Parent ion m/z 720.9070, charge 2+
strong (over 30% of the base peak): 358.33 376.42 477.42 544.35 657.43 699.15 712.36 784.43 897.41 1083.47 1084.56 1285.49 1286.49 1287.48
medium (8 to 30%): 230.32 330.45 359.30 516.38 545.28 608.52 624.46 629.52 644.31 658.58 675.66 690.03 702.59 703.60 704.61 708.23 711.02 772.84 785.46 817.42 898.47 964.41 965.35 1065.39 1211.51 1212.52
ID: [+229.1629]-QWLC[+57.0215]FTK[+229.1629]
P(correct): 0.99
Formula: C62[13C]8H107N13[15N]2O15S | Share of listed intensity explained: 64% | Bonds covered: 6 of 6 | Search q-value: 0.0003
Fragment assignments: 330.45 a1, 358.33 b1, 376.42 y1, 477.42 y2, 516.38 a2, 544.35 b2, 545.28 b2 isotope, 624.46 y3, 629.52 a3, 657.43 b3, 658.58 b3 isotope, 712.36 precursor-H2O^2, 784.43 y4, 785.46 y4 isotope, 817.42 b4, 897.41 y5, 898.47 y5 isotope, 964.41 b5, 965.35 b5 isotope, 1065.39 b6, 1083.47 y6, 1084.56 y6 isotope

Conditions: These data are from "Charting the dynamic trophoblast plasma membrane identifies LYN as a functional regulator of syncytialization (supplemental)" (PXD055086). The sample comes from Homo sapiens. Experimental condition: extract: streptavidin enrichment of proximity-biotinylated plasma membrane proteins. The proteins had been digested by trypsin. These are CID spectra acquired on Orbitrap Fusion Lumos. Fragments were measured at unit resolution, so match them within 0.5 m/z.